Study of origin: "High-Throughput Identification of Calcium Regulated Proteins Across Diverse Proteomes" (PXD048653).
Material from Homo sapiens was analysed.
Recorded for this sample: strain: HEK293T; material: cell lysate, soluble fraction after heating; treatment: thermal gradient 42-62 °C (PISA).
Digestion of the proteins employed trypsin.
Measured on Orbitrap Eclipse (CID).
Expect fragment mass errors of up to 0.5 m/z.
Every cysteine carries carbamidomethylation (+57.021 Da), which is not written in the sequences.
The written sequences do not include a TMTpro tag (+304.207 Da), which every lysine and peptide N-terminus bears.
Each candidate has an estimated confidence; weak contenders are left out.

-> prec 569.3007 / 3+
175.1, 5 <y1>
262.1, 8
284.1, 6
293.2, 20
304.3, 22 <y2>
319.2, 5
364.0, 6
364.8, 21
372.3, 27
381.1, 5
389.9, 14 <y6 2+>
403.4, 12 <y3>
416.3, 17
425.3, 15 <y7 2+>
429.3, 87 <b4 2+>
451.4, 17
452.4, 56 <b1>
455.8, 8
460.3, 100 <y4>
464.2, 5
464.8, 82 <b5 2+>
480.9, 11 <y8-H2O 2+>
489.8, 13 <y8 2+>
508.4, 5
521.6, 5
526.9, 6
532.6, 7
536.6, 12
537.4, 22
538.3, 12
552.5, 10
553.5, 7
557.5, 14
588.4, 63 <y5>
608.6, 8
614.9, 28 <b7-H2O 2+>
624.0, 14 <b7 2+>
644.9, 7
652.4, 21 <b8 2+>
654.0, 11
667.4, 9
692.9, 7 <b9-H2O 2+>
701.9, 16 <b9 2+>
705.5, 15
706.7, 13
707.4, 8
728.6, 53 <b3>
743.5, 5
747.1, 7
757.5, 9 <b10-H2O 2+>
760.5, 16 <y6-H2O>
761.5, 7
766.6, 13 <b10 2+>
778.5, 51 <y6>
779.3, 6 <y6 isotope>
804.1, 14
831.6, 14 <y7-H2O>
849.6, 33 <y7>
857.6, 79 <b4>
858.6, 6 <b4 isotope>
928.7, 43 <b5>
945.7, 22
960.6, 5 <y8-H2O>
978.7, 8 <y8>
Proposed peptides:
  FIYEAW(kyn)QGVER | 0.90
Precursor error: +0.4 ppm
Intensity explained: 71%
Cleavages seen: 9 of 10
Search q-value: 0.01
Residues whose order the peaks leave open: I2-Y3